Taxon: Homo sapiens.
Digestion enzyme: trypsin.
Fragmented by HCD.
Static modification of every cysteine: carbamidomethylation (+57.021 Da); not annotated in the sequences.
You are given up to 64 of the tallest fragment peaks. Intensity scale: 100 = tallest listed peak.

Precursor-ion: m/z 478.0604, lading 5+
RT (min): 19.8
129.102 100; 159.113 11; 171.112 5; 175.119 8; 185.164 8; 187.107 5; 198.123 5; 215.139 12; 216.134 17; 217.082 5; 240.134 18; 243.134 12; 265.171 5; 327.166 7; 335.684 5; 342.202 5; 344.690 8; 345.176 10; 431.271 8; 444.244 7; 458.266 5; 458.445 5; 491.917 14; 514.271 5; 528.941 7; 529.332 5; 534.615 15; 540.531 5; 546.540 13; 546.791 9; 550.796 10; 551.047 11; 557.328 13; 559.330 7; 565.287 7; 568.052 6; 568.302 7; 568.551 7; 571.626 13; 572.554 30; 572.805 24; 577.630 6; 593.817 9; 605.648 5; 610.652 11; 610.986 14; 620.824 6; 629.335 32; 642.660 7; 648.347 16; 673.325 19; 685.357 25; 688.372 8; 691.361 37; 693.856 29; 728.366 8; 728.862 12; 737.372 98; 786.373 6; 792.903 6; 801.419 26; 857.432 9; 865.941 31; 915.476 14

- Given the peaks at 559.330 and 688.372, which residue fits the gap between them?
  Measured gap 129.042 versus residue mass 129.043: a match to glutamate (E).

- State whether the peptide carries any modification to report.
  Modifications to report: none.

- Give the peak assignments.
  y3: 431.271
y4: 559.330
y5: 688.372
y5^2: 344.690
y9^2: 593.817
y10^2: 629.335
y11^2: 693.856
y12^2: 737.372
y12^3: 491.917
y13^2: 801.419
y13^3: 534.615
y14^2: 865.941
y14^3: 577.630
y15^2: 915.476
y15^3: 610.652
y16^3: 648.347
y17^3: 691.361
b2: 187.107
b4: 444.244
b5: 557.328
y1-18: 129.102
y5-18^2: 335.684
y6-17: 786.373
y10-17^2: 620.824
y12-18^2: 728.366
y12-17^2: 728.862
y13-17^2: 792.903
y14-17^2: 857.432
a2: 159.113
a5: 529.332
internal AV: 171.112
internal SK-18: 198.123
internal EL-28: 215.139
internal SK: 216.134
internal SE: 217.082
internal EL: 243.134
internal SKE-18: 327.166
internal ELV: 342.202
internal SKE: 345.176
y15^3 M+1: 610.986

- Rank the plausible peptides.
  #1 VSKELVEKSEAVRQDEQQRK	99%

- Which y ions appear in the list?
  y3, y4, y5, y9, y10, y11, y12, y13, y14, y15, y16 and y17.

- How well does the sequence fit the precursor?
  The theoretical m/z is 478.0595, which gives an error of +1.8 ppm.

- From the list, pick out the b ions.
  b2, b4 and b5.